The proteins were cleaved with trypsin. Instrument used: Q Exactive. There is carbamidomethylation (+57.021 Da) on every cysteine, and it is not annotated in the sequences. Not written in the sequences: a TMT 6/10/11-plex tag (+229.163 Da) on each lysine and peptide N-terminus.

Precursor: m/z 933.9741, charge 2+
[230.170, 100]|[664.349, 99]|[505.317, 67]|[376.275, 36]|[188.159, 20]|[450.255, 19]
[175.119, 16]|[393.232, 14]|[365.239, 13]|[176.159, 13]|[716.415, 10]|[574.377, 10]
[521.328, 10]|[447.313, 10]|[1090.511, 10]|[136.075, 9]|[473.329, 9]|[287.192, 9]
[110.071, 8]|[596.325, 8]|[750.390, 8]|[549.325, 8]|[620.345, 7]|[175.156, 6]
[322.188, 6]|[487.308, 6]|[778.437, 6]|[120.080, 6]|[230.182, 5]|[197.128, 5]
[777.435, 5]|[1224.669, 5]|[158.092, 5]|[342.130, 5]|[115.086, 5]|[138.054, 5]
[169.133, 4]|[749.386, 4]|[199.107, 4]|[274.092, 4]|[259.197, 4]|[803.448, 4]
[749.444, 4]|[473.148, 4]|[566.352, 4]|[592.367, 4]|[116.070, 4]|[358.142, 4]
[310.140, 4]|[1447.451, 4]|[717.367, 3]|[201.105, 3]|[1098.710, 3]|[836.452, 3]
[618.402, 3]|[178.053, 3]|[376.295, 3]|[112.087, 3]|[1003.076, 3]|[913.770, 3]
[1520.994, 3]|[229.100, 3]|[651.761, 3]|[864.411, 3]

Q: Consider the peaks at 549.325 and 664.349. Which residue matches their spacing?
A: The residue matching the gap of 115.024 is aspartate (D), residue mass 115.027.

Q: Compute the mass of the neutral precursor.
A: Applying (m/z − 1.00728) × 2 yields 1865.934 Da.

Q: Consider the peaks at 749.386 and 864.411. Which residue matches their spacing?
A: A difference of 115.025 is observed; it matches aspartate (D), residue mass 115.027.

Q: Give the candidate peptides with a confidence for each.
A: YGVDIPEDEN[Deamidated]EK
Chance of being right: 99%

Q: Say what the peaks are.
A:
m/z 136.075: imm(Y)
m/z 230.170: tag ion
m/z 342.130: int PED
m/z 365.239: a1
m/z 376.275: y1
m/z 393.232: b1
m/z 450.255: b2
m/z 487.308: y2-H2O
m/z 505.317: y2
m/z 521.328: a3
m/z 549.325: b3
m/z 620.345: y3
m/z 664.349: b4
m/z 749.386: y4
m/z 777.435: b5
m/z 864.411: y5
m/z 1090.511: y7

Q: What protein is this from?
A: Interferon-induced GTP-binding protein Mx1 (MX1, P20591), residues 360 to 371.

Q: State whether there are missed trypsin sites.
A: It has none.

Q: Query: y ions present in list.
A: y1, y2, y3, y4, y5 and y7.